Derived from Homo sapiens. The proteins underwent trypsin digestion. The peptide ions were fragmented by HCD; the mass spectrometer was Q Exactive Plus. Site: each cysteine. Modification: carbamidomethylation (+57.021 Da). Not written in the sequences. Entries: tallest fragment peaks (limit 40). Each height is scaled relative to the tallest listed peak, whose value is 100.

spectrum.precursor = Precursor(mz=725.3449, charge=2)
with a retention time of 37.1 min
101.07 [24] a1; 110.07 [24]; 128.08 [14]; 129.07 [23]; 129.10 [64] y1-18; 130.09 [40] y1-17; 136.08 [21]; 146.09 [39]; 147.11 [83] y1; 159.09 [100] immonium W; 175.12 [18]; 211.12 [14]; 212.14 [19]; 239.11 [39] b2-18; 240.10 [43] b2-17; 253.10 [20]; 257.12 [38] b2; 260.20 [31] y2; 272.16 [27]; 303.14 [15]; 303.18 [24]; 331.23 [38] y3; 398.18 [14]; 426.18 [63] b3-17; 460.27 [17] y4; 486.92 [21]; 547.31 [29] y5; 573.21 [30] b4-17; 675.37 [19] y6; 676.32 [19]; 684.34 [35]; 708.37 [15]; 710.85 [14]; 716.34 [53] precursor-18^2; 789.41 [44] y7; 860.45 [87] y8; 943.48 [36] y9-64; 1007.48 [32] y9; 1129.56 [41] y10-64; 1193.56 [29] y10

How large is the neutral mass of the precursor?
It comes to 1448.675 Da, via (m/z − 1.00728) × 2.

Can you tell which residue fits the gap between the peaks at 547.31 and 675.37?
The peaks are 128.06 apart, matching glutamine (Q) with residue mass 128.06.

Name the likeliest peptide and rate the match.
QQWM[+15.9949]ANQSEALK (very high, 99%)

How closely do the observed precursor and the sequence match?
The computed m/z is 725.3432; the error is therefore +2.4 ppm.

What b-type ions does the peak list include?
b2.